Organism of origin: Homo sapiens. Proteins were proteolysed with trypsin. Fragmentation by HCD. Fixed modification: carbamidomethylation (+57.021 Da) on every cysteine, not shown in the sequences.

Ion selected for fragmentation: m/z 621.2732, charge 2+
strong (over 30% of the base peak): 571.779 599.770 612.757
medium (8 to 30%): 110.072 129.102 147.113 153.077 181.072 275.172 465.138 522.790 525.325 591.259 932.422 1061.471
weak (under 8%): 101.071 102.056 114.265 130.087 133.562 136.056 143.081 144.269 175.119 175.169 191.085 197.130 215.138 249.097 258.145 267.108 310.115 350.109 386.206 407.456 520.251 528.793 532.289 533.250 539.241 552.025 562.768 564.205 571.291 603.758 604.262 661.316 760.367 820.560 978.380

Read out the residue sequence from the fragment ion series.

The neutral mass calculated from the precursor m/z 621.2732 and charge 2+ is 1240.532 Da.

y ladder as read from the C-terminus, with water plus a proton (19.018) as the base:
y1 147.113: +128.095 = K
y2 275.172: +128.059 = Q
y4 533.250: +258.078 = a gap consistent with E + E
y5 661.316: +128.066 = Q
y? 932.422: +271.106 = a stretch that the mass alone does not identify
y? 1061.471: +129.049 = E
Final y -> MH+: 180.07 = H with the terminal +43.01

b ions read from the N-terminal end; the starting point is a proton (1.007):
b1 181.072: +180.065 = H with the terminal +43.01
b2 310.115: +129.043 = E

From these steps alone: (+43.01)-HE[271.106 Da]Q[258.078 Da]QK.

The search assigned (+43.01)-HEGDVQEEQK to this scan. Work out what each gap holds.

271.106: GDV, 271.117 by calculation
258.078: EE, 258.085 by calculation
Calculated mass 1240.532 Da; observed 1240.532 Da.

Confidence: 0.99
Matched peaks:
  101.071 immonium Q
  102.056 immonium E
  110.072 immonium H
  129.102 y1-18
  130.087 y1-17
  147.113 y1
  153.077 a1
  181.072 b1
  258.145 y2-17
  275.172 y2
  310.115 b2
  386.206 y3-18
  533.250 y4
  612.757 parent-17(2+)
  661.316 y5
  932.422 y8
  1061.471 y9